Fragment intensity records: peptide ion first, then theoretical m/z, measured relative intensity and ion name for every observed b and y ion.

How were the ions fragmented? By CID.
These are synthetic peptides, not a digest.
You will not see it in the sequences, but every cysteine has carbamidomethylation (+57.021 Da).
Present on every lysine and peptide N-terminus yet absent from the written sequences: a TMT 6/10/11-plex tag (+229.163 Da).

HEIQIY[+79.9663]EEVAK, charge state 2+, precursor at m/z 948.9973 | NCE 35
367.229=480 <b1>
376.276=579 <y1>
425.753=20 <b5++>
447.313=569 <y2>
496.272=999 <b2>
546.381=360 <y3>
547.268=130 <b6++>
580.794=20 <y7++>
609.356=889 <b3>
611.789=50 <b7++>
644.823=10 <y8++>
675.424=340 <y4>
676.310=190 <b8++>
737.414=759 <b4>
761.363=20 <b10++>
804.466=180 <y5>
850.498=509 <b5>
1047.496=470 <y6>
1093.528=130 <b6>
1160.580=549 <y7>
1222.571=200 <b7>
1288.639=20 <y8>
1351.613=350 <b8>
1401.723=709 <y9>
1450.682=460 <b9>
1521.719=440 <b10>
1530.765=130 <y10>

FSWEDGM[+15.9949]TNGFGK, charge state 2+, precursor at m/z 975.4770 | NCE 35
376.276=41 <y1>
377.239=61 <b1>
433.297=92 <y2>
464.271=61 <b2>
580.366=31 <y3>
637.387=122 <y4>
650.350=51 <b3>
751.430=92 <y5>
779.393=163 <b4>
852.478=82 <y6>
894.419=999 <b5>
951.441=41 <b6>
1056.535=367 <y8>
1098.476=31 <b7>
1171.562=71 <y9>
1199.524=10 <b8>
1300.604=41 <y10>
1313.567=31 <b9>
1370.588=10 <b10>
1486.683=31 <y11>
1517.657=20 <b11>
1573.715=41 <y12>
1574.678=31 <b12>

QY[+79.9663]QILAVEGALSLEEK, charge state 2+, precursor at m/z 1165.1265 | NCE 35
358.229=20 <b1>
376.276=120 <y1>
505.318=90 <y2>
601.258=50 <b2>
602.835=10 <y9++>
634.361=90 <y3>
687.888=40 <y11++>
729.317=120 <b3>
744.430=40 <y12++>
747.445=80 <y4>
834.477=210 <y5>
842.401=220 <b4>
947.561=150 <y6>
955.485=270 <b5>
986.516=10 <y15++>
1018.598=80 <y7>
1026.522=340 <b6>
1075.620=340 <y8>
1125.591=999 <b7>
1204.662=330 <y9>
1254.633=190 <b8>
1303.731=220 <y10>
1311.655=60 <b9>
1374.768=240 <y11>
1382.692=90 <b10>
1487.852=170 <y12>
1495.776=110 <b11>
1582.808=10 <b12>
1600.936=40 <y13>
1728.995=30 <y14>
1824.935=30 <b14>
1953.977=50 <b15>
1972.024=20 <y15>

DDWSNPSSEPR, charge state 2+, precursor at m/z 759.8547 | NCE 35
272.172=549 <y2>
345.197=230 <b1>
401.214=30 <y3>
460.224=909 <b2>
488.246=30 <y4>
575.278=30 <y5>
646.303=130 <b3>
672.331=330 <y6>
733.335=140 <b4>
786.374=90 <y7>
847.378=529 <b5>
873.406=190 <y8>
944.431=40 <b6>
1031.463=90 <b7>
1059.485=999 <y9>
1118.495=90 <b8>
1174.512=250 <y10>
1247.538=929 <b9>
1344.591=30 <b10>

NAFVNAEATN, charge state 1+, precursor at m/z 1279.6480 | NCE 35
415.250=120 <b2>
562.319=340 <b3>
661.387=410 <b4>
775.430=410 <b5>
846.467=440 <b6>
975.510=999 <b7>
1046.547=839 <b8>
1147.594=719 <b9>